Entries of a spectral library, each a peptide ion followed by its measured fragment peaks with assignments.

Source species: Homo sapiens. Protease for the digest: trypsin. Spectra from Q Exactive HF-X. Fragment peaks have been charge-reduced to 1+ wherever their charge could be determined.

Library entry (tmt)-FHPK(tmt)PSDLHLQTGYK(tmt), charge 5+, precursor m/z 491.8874
> 101.07 5 [immonium Q]
> 102.06 3
> 110.07 67 [immonium H]
> 113.12 5
> 115.09 2
> 120.08 7 [immonium F]
> 133.04 4
> 136.08 20 [immonium Y]
> 173.13 3
> 173.15 4
> 175.12 9
> 175.16 2
> 176.16 3
> 186.15 2
> 188.16 3
> 212.10 5
> 214.17 3
> 214.67 5
> 223.16 5 [internal LH-28]
> 229.17 2
> 230.17 100 [cleaved tag]
> 237.67 3
> 243.66 19
> 247.20 2
> 248.18 5
> 251.15 8 [internal LH]
> 272.17 2
> 300.12 8 [internal PSD]
> 313.24 6
> 325.19 2
> 330.27 8
> 339.24 2
> 349.24 9 [a1]
> 364.23 2 [internal LHL]
> 367.23 8
> 376.28 52 [y1]
> 377.24 26 [b1]
> 385.21 3
> 386.26 23
> 393.23 2
> 413.20 3 [internal PSDL]
> 429.27 3
> 447.31 11
> 455.32 5 [internal PK(tmt)]
> 460.28 8
> 463.31 5
> 471.35 3
> 477.32 5
> 483.32 5
> 486.30 10 [a2]
> 514.30 39 [b2]
> 522.27 4
> 539.34 9 [y2]
> 540.30 3
> 550.26 9 [internal PSDLH]
> 560.40 7
> 563.29 3
> 591.34 2
> 596.36 20 [y3]
> 600.39 2
> 611.34 4
> 631.43 2
> 657.47 3
> 659.36 2
> 659.46 4
> 663.35 3 [internal PSDLHL]
> 668.40 3
> 685.50 3
> 697.41 15 [y4]
> 729.44 4
> 754.43 3 [internal PK(tmt)PSD]
> 756.46 2
> 807.46 3 [y5-18]
> 808.44 5 [y5-17]
> 825.47 6 [y5]
> 870.43 3
> 895.49 3
> 938.55 6 [y6]
> 940.62 16 [a4]
> 968.61 28 [b4]
> 976.58 5
> 999.66 2
> 1004.57 2
> 1057.62 3
> 1227.73 4
> 1267.72 58 [b7]
> 1315.89 8
> 1318.91 9
> 1333.75 4
> 1352.81 4 [a8]
> 1380.81 23 [b8]
> 1473.01 35
> 1489.87 13 [a9]
> 1517.86 9 [b9]
> 1630.93 3
> 1700.02 5
> 1764.02 2
> 1788.05 7
> 1851.04 6
> 1965.20 3
Match probability: 99%